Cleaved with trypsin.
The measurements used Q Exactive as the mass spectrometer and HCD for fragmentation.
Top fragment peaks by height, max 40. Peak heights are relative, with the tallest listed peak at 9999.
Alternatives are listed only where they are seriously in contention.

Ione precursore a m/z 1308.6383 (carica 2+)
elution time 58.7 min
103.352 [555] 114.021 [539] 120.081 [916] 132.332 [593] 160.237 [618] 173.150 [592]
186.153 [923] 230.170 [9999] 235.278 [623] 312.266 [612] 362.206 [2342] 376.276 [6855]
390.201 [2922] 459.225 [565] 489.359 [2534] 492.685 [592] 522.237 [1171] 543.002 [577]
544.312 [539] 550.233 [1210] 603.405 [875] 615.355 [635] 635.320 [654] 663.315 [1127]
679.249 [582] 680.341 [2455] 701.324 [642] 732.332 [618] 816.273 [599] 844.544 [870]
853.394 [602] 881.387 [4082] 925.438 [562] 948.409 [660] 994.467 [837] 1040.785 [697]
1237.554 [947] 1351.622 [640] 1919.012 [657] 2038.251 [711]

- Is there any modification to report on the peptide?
  Yes. What should be reported: a TMT 6/10/11-plex tag on the N-terminus, carbamidomethylation on C1, carbamidomethylation on C2, dioxidation on W4, carbamidomethylation on C9, oxidation on M10 and a TMT 6/10/11-plex tag on K16.

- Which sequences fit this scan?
  - [+229.1629]-C[+57.0215]C[+57.0215]LW[+31.9898]IQDLC[+57.0215]M[+15.9949]DLQNLK[+229.1629] - fairly high, 90%

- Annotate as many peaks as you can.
  230.170 (whole tag) | 362.206 (a1) | 376.276 (y1) | 390.201 (b1) | 489.359 (y2) | 522.237 (a2) | 550.233 (b2) | 603.405 (y3) | 635.320 (a3) | 663.315 (b3) | 844.544 (y5) | 853.394 (a4) | 881.387 (b4) | 994.467 (b5) | 1237.554 (b7)

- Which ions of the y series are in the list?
  y1, y2, y3 and y5.

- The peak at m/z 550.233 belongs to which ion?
  The signal at m/z 550.233 is annotated b2: the first 2 residues (CC), charge 1+.

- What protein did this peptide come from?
  Adenylosuccinate lyase (Adsl, P54822), residues 172 to 187.